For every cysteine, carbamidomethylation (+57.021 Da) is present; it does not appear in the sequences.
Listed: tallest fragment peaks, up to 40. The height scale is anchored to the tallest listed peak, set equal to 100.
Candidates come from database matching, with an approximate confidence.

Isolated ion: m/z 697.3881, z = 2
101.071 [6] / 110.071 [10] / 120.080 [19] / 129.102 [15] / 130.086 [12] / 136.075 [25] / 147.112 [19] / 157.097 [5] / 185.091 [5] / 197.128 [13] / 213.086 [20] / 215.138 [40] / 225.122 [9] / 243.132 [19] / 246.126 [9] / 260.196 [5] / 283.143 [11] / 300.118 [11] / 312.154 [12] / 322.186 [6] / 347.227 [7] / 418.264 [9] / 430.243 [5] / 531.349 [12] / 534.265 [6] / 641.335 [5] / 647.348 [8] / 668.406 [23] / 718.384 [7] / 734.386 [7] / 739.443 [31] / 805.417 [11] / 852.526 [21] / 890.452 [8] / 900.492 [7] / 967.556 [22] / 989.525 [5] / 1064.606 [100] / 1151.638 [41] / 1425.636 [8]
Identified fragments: 147.11 (y1 +K), 260.20 (y2 +L), 347.23 (y3 +S), 418.26 (y4 +A), 531.35 (y5 +L), 668.41 (y6 +H), 739.44 (y7 +A), 852.53 (y8 +I), 967.56 (y9 +D), 1064.61 (y10 +P), 1151.64 (y11 +S), 243.13 (b2 +EL), 129.10 (y1-H2O), 130.09 (y1-NH3), 225.12 (b2-H2O), 312.15 (b3-H2O), 215.14 (a2), 157.10 (int. SP-CO), 185.09 (int. SP), 213.09 (int. PD), 300.12 (int. SPD), 322.19 (int. IAH), 534.27 (int. PDIAH), 647.35 (int. PDIAHL), 110.07 (Imm-H)
Peptide: ELSPDIAHLASLK (prob. 0.99)
Mods: none; Elemental formula: C62H104N16O20; Theoretical neutral mass: 1392.7613 Da; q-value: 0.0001; From protein: Leucine-rich repeat-containing protein 47 (LRRC47, Q8N1G4); Location: 193-205; Taxon: Homo sapiens; Stretches of unproven order: E1-L2

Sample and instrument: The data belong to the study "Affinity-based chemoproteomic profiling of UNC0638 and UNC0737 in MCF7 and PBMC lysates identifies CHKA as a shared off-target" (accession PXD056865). Taxonomy: Homo sapiens. Recorded for this sample: strain: peripheral blood mononuclear cells; material: whole cell lysate; extract: affinity pull-down on immobilised UNC0965 (biotinylated UNC0638). Digest: trypsin. Acquisition was done on Q Exactive. Peaks come from MaxQuant's processed lists, in which most multiply charged fragments are given as 1+.